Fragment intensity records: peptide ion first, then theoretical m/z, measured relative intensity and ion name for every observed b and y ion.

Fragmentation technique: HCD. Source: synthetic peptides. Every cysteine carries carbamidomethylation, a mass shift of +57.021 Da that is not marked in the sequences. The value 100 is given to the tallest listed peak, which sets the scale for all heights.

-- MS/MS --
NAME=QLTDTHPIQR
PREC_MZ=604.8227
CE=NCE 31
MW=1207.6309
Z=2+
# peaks
1) 175.119|17 = y1
2) 242.150|8 = b2
3) 303.178|6 = y2
4) 325.690|8 = y5²⁺
5) 343.198|2 = b3
6) 376.214|10 = y6²⁺
7) 416.262|2 = y3
8) 433.728|2 = y7²⁺
9) 484.251|12 = y8²⁺
10) 513.314|100 = y4
11) 540.793|11 = y9²⁺
12) 650.373|26 = y5
13) 696.331|3 = b6
14) 751.421|24 = y6
15) 866.448|17 = y7
16) 967.496|61 = y8
17) 1080.580|2 = y9

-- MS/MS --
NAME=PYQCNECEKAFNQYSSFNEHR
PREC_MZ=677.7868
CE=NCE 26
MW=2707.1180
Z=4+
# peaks
1) 175.119|19 = y1
2) 261.123|23 = b2
3) 312.178|12 = y2
4) 351.670|7 = y5²⁺
5) 389.182|16 = b3
6) 395.186|14 = y6²⁺
7) 438.702|21 = y7²⁺
8) 520.233|14 = y8²⁺
9) 555.263|23 = y4
10) 640.755|7 = b10²⁺
11) 702.332|28 = y5
12) 714.290|14 = b11²⁺
13) 750.337|7 = y12²⁺
14) 771.311|30 = b12²⁺
15) 773.988|16 = y18³⁺
16) 789.364|65 = y6
17) 792.298|12 = b6
18) 814.384|5 = y13²⁺
19) 816.675|12 = y19³⁺
20) 835.340|42 = b13²⁺
21) 871.029|14 = y20³⁺
22) 876.396|100 = y7
23) 916.872|5 = b14²⁺
24) 1039.459|16 = y8
25) 1081.371|9 = b8

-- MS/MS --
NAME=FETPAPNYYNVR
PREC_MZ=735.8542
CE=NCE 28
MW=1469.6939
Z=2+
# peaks
1) 175.119|10 = y1
2) 277.118|63 = b2
3) 378.166|25 = b3
4) 463.230|56 = y7²⁺
5) 498.749|8 = y8²⁺
6) 546.256|7 = b5
7) 547.275|57 = y9²⁺
8) 551.294|5 = y4
9) 597.799|61 = y10²⁺
10) 714.357|14 = y5
11) 925.453|100 = y7
12) 996.490|16 = y8
13) 1093.542|84 = y9
14) 1194.590|20 = y10

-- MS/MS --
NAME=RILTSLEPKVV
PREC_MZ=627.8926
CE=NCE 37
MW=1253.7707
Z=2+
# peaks
1) 217.155|5 = y2
2) 345.250|3 = y3
3) 383.277|1 = b3
4) 442.302|7 = y4
5) 484.324|2 = b4
6) 569.353|21 = b10²⁺
7) 571.356|10 = b5
8) 684.440|18 = b6
9) 813.483|100 = b7
10) 910.536|2 = b8
11) 1038.631|8 = b9

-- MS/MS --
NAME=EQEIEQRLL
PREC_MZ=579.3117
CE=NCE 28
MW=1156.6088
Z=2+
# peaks
1) 132.102|18 = y1
2) 245.186|4 = y2
3) 258.108|16 = b2
4) 386.240|3 = y6²⁺
5) 387.151|11 = b3
6) 401.287|18 = y3
7) 500.235|3 = b4
8) 514.790|3 = y8²⁺
9) 529.346|43 = y4
10) 658.388|100 = y5
11) 771.472|46 = y6
12) 900.515|62 = y7
13) 913.437|2 = b7

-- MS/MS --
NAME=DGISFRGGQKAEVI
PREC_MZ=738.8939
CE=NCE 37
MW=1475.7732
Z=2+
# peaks
1) 132.102|17 = y1
2) 173.056|11 = b2
3) 231.170|28 = y2
4) 286.140|24 = b3
5) 373.172|13 = b4
6) 459.725|1 = b9²⁺
7) 523.773|9 = b10²⁺
8) 559.291|100 = b11²⁺
9) 596.328|4 = y11²⁺
10) 623.812|79 = b12²⁺
11) 673.347|9 = b13²⁺
12) 676.341|21 = b6
13) 681.380|6 = y13²⁺
14) 733.363|5 = b7
15) 790.384|16 = b8
16) 918.443|83 = b9
17) 957.548|4 = y9
18) 1046.538|43 = b10
19) 1104.616|4 = y10
20) 1117.575|12 = b11
21) 1191.648|12 = y11
22) 1246.617|10 = b12

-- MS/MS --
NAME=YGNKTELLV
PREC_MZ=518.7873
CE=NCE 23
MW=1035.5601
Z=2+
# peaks
1) 118.086|24 = y1
2) 221.092|4 = b2
3) 231.170|25 = y2
4) 335.135|2 = b3
5) 347.164|1 = b6²⁺
6) 403.706|19 = b7²⁺
7) 460.248|21 = b8²⁺
8) 463.230|2 = b4
9) 564.278|1 = b5
10) 693.320|10 = b6
11) 702.440|1 = y6
12) 806.404|100 = b7
13) 816.483|5 = y7
14) 873.504|6 = y8
15) 919.488|49 = b8

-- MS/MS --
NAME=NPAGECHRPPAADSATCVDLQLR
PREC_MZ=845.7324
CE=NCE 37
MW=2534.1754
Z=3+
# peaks
1) 175.119|38 = y1
2) 212.103|53 = b2
3) 283.140|19 = b3
4) 288.203|8 = y2
5) 340.162|6 = b4
6) 416.262|8 = y3
7) 529.346|100 = y4
8) 644.373|29 = y5
9) 743.441|22 = y6
10) 807.401|16 = y15²⁺
11) 885.452|7 = y16²⁺
12) 903.472|30 = y7
13) 922.395|5 = b8
14) 953.981|11 = y17²⁺
15) 1004.519|31 = y8
16) 1033.997|20 = y18²⁺
17) 1075.556|8 = y9
18) 1098.518|9 = y19²⁺
19) 1127.029|72 = y20²⁺
20) 1162.589|70 = y10
21) 1277.615|5 = y11
22) 1348.653|7 = y12
23) 1613.795|21 = y15

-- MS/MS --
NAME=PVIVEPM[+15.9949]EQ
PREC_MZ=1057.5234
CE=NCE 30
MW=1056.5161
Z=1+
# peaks
1) 147.076|1 = y1
2) 197.128|17 = b2
3) 276.119|3 = y2
4) 310.213|23 = b3
5) 409.281|12 = b4
6) 423.154|8 = y3
7) 520.207|100 = y4
8) 538.324|16 = b5
9) 635.376|2 = b6
10) 649.250|4 = y5
11) 748.318|1 = y6
12) 782.412|1 = b7
13) 911.454|2 = b8

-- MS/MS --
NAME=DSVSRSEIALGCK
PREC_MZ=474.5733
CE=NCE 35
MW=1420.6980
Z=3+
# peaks
1) 147.113|54 = y1
2) 203.066|30 = b2
3) 239.128|2 = y4²⁺
4) 274.647|3 = y5²⁺
5) 307.143|31 = y2
6) 364.165|78 = y3
7) 381.175|3 = b7²⁺
8) 439.226|4 = y8²⁺
9) 477.249|53 = y4
10) 517.277|8 = y9²⁺
11) 548.286|56 = y5
12) 560.793|100 = y10²⁺
13) 610.327|74 = y11²⁺
14) 653.843|9 = y12²⁺
15) 661.370|10 = y6
16) 761.342|43 = b7
17) 790.413|4 = y7
18) 874.427|9 = b8
19) 877.445|3 = y8
20) 945.464|5 = b9